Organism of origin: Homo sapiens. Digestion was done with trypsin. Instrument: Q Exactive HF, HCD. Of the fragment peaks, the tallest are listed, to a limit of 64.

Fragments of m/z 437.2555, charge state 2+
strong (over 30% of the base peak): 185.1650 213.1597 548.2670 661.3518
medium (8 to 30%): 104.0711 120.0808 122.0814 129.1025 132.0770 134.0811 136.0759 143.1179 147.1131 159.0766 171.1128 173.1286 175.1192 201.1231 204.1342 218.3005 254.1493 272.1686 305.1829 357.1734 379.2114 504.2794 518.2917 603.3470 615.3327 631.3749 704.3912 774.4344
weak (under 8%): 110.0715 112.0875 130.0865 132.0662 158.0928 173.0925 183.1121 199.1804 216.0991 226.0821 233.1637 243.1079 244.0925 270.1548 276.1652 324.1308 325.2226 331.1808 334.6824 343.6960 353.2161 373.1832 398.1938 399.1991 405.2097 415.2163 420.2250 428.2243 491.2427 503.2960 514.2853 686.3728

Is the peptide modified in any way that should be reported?
Yes, this peptide carries carbamidomethylation on E5.

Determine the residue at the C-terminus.
Lysine, i.e. K.

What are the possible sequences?
VLLGE(cam)TGK
Confidence in the match: highly likely, 90%

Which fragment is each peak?
129.1025 y(1)-H2O, 130.0865 y(1)-NH3, 143.1179 LG-CO internal, 147.1131 y(1), 159.0766 TG internal, 171.1128 LG internal, 185.1650 a(2), 204.1342 y(2), 213.1597 b(2), 216.0991 GE(cam)-CO internal, 226.0821 GE(cam)-H2O internal, 244.0925 GE(cam) internal, 305.1829 y(3), 331.1808 y(6)^2+, 379.2114 y(7)-NH3^2+, 491.2427 y(4), 548.2670 y(5), 661.3518 y(6), 774.4344 y(7)

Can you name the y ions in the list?
y1, y2, y3, y4, y5, y6 and y7.

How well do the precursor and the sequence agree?
From the calculated m/z, 437.2556, an error of -0.3 ppm follows.

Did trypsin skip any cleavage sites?
No, none.